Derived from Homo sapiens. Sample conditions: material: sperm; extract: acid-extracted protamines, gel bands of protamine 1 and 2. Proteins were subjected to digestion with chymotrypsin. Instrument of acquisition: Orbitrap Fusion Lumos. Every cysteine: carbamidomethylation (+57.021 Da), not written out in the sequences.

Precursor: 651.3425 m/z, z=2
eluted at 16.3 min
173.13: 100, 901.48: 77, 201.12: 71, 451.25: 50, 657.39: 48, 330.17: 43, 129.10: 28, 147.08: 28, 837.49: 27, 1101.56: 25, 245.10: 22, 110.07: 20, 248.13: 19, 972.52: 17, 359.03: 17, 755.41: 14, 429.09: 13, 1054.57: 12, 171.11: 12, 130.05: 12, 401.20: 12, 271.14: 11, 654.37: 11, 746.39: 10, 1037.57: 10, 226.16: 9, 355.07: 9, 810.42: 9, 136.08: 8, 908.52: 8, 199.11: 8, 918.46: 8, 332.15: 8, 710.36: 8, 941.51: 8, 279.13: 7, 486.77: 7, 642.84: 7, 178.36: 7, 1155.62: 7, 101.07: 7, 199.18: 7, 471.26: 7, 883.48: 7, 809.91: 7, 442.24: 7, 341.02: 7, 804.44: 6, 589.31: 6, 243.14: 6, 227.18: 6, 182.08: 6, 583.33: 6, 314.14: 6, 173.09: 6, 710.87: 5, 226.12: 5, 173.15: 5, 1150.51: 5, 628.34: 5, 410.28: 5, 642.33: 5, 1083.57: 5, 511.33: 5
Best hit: TVEAPM(+15.99)PKLATQ
Posterior probability: 0.99
Formula: C56H96N14O19S
Monoisotopic mass: 1300.6697 Da
Precursor mass error: +0.6 ppm
Backbone bonds with an ion: 6 of 11
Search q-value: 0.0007
Peptide ends: one end was not made by the enzyme
Order not fixed by the main ion series: T1-V2, P5-M6, P7-A10
What each peak is:
173.13: 100 a2+, 901.48: 77 y8+, 201.12: 71 b2+, 451.25: 50 y8++, 657.39: 48 y6+, 330.17: 43 b3+, 129.10: 28 none, 147.08: 28 y1+, 837.49: 27 y8-CH4SO+, 1101.56: 25 y10+, 245.10: 22 internal PM(+15.99), 110.07: 20 none, 248.13: 19 y2+, 972.52: 17 y9+, 359.03: 17 none, 755.41: 14 none, 429.09: 13 none, 1054.57: 12 b10+, 171.11: 12 none, 130.05: 12 y1-NH3+, 401.20: 12 b4+, 271.14: 11 none, 654.37: 11 none, 746.39: 10 none, 1037.57: 10 y10-CH4SO+, 226.16: 9 internal PK, 355.07: 9 none, 810.42: 9 none, 136.08: 8 none, 908.52: 8 y9-CH4SO+, 199.11: 8 none, 918.46: 8 none, 332.15: 8 none, 710.36: 8 none, 941.51: 8 none, 279.13: 7 none, 486.77: 7 y9++, 642.84: 7 none, 178.36: 7 none, 1155.62: 7 b11+, 101.07: 7 imm(Q), 199.18: 7 none, 471.26: 7 none, 883.48: 7 y8-H2O+, 809.91: 7 none, 442.24: 7 y8-H2O++, 341.02: 7 none, 804.44: 6 none, 589.31: 6 none, 243.14: 6 none, 227.18: 6 none, 182.08: 6 none, 583.33: 6 none, 314.14: 6 none, 173.09: 6 internal AT, 710.87: 5 none, 226.12: 5 none, 173.15: 5 none, 1150.51: 5 none, 628.34: 5 none, 410.28: 5 none, 642.33: 5 none, 1083.57: 5 none, 511.33: 5 internal PKLAT